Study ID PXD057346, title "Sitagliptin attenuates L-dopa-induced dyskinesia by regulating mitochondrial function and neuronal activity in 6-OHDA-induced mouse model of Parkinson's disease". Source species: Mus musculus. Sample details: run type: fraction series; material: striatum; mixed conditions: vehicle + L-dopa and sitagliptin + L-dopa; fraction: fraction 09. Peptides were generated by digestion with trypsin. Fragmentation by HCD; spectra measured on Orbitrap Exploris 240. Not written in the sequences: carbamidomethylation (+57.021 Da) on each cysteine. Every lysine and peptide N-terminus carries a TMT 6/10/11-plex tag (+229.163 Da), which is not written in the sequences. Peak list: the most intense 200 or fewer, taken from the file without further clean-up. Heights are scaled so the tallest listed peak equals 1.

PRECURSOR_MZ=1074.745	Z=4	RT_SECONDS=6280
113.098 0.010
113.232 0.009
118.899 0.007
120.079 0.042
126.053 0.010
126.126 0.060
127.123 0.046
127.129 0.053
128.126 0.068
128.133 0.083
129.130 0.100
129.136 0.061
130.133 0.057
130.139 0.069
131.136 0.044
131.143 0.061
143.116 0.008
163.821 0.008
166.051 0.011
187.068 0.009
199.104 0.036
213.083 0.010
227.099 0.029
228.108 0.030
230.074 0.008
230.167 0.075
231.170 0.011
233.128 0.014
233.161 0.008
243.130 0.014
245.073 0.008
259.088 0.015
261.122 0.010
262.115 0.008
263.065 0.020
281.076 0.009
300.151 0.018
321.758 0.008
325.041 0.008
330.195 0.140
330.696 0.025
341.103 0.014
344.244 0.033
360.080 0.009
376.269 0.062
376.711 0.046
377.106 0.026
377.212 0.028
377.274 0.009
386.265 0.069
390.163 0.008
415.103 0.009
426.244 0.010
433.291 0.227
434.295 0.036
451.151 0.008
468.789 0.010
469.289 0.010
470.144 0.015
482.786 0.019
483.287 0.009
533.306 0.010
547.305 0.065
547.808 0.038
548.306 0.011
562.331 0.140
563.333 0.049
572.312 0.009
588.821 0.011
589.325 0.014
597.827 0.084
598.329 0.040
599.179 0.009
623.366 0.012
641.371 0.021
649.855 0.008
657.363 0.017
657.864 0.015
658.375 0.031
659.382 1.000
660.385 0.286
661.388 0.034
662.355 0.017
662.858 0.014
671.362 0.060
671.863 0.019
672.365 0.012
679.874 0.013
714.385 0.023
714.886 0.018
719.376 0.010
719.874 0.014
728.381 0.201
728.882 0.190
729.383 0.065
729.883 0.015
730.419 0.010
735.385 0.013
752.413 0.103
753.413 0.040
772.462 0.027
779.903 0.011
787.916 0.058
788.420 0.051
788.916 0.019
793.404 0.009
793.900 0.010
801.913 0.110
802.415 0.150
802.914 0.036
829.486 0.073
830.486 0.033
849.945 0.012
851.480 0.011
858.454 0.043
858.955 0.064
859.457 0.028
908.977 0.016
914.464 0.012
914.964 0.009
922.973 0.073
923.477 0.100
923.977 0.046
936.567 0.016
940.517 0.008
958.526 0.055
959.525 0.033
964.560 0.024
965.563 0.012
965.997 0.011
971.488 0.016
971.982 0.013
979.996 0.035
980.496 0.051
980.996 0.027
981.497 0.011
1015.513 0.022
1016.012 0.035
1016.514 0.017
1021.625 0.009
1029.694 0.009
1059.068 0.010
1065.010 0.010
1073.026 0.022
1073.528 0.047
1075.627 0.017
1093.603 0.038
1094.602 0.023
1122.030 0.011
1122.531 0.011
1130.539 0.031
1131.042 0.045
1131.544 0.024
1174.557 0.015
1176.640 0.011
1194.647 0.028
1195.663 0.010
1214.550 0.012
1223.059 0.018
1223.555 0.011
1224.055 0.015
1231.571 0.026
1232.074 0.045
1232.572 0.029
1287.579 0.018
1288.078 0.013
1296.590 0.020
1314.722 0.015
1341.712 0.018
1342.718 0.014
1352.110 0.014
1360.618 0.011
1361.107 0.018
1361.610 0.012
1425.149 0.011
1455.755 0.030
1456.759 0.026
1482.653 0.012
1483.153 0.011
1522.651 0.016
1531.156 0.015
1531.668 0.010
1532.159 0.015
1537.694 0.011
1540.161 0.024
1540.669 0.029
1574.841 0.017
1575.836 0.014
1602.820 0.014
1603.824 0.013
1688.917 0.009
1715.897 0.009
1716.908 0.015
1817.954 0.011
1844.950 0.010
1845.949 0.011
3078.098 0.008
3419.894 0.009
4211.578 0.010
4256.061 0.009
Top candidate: RPPGDVLETFNFLENADDSDEEENDM(ox)IEGIPEGK 0.99
PTMs: oxidation on M26
Molecular formula: C178[13C]8H285N43[15N]2O69S
Calculated mass: 4295.0106 Da
Explained intensity: 86%
Bonds covered: 24 of 33
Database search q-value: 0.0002
Organism: Mus musculus
Neutral mass: 4294.951 Da
Order taken from the database: P2-D5, S19-D20, E23-I27
Annotation: imm. F at 120.079 | reporter ion at 126.126 | reporter ion at 127.123 | reporter ion at 127.129 | reporter ion at 128.126 | reporter ion at 128.133 | reporter ion at 129.130 | reporter ion at 129.136 | reporter ion at 130.133 | reporter ion at 130.139 | reporter ion at 131.136 | reporter ion at 131.143 | internal-AD at 187.068 | internal-PE-CO at 199.104 | internal-PE at 227.099 | internal-ND at 230.074 | tag ion at 230.167 | tag ion iso1 at 231.170 | internal-M(ox)I-CO at 233.128 | internal-LE at 243.130 | internal-DE at 245.073 | internal-EE at 259.088 | internal-M(ox)I at 261.122 | internal-FN at 262.115 | internal-DM(ox) at 263.065 | internal-IEG at 300.151 | y(4)++ at 330.195 | y(4)++ iso1 at 330.696 | y(1) at 376.269 | b(5)++ at 376.711 | internal-NDM(ox) at 377.106 | b(5)++ iso1 at 377.212 | b(1) at 386.265 | internal-M(ox)IE at 390.163 | b(6)++ at 426.244 | y(2) at 433.291 | y(2) iso1 at 434.295 | b(7)++ at 482.786 | b(7)++ iso1 at 483.287 | b(8)++ at 547.305 | b(8)++ iso1 at 547.808 | b(8)++ iso2 at 548.306 | y(3) at 562.331 | y(3) iso1 at 563.333 | b(9)-H2O++ at 588.821 | b(9)-H2O++ iso1 at 589.325 | b(9)++ at 597.827 | b(9)++ iso1 at 598.329 | y(4)-H2O at 641.371 | y(4) at 659.382 | y(4) iso1 at 660.385 | y(4) iso2 at 661.388 | b(10)-H2O++ at 662.355 | b(10)-H2O++ iso1 at 662.858 | b(10)++ at 671.362 | b(10)++ iso1 at 671.863 | b(10)++ iso2 at 672.365 | b(11)-H2O++ at 719.376 | b(11)-NH3++ at 719.874 | b(11)++ at 728.381 | b(11)++ iso1 at 728.882 | b(11)++ iso2 at 729.383 | b(11)++ iso3 at 729.883 | b(5)-NH3 at 735.385 | b(5) at 752.413 | b(5) iso1 at 753.413 | y(5) at 772.462 | b(12)-NH3++ at 793.404 | b(12)-NH3++ iso1 at 793.900 | b(12)++ at 801.913 | b(12)++ iso1 at 802.415 | b(12)++ iso2 at 802.914 | y(6) at 829.486 | y(6) iso1 at 830.486 | b(13)-NH3++ at 849.945 | b(6) at 851.480 | b(13)++ at 858.454 | b(13)++ iso1 at 858.955 | b(13)++ iso2 at 859.457 | b(14)-NH3++ at 914.464 | b(14)-NH3++ iso1 at 914.964 | b(14)++ at 922.973 | b(14)++ iso1 at 923.477 | b(14)++ iso2 at 923.977 | a(7) at 936.567 | y(7)-H2O at 940.517 | y(7) at 958.526 | y(7) iso1 at 959.525 | b(7) at 964.560 | b(7) iso1 at 965.563 | b(15)-NH3++ at 971.488 | b(15)-NH3++ iso1 at 971.982 | b(15)++ at 979.996 | b(15)++ iso1 at 980.496 | b(15)++ iso2 at 980.996 | b(15)++ iso3 at 981.497 | b(16)++ at 1015.513 | b(16)++ iso1 at 1016.012 | b(16)++ iso2 at 1016.514 | b(17)++ at 1073.026 | b(17)++ iso1 at 1073.528 | b(8) at 1093.603 | b(8) iso1 at 1094.602 | b(18)-NH3++ at 1122.030 | b(18)-NH3++ iso1 at 1122.531 | b(18)++ at 1130.539 | b(18)++ iso1 at 1131.042 | b(18)++ iso2 at 1131.544 | b(9)-H2O at 1176.640 | b(9) at 1194.647 | b(20)-NH3++ at 1223.059 | b(20)-NH3++ iso1 at 1223.555 | b(20)-NH3++ iso2 at 1224.055 | b(20)++ at 1231.571 | b(20)++ iso1 at 1232.074 | b(20)++ iso2 at 1232.572 | b(21)-NH3++ at 1287.579 | b(21)-NH3++ iso1 at 1288.078 | b(10) at 1341.712 | b(10) iso1 at 1342.718 | b(22)++ at 1360.618 | b(11) at 1455.755 | b(11) iso1 at 1456.759 | b(25)-NH3++ at 1531.156 | b(25)-NH3++ iso1 at 1531.668 | b(25)-NH3++ iso2 at 1532.159 | b(12) at 1602.820 | b(12) iso1 at 1603.824 | b(13) at 1715.897 | b(13) iso1 at 1716.908 | b(14) at 1844.950 | b(14) iso1 at 1845.949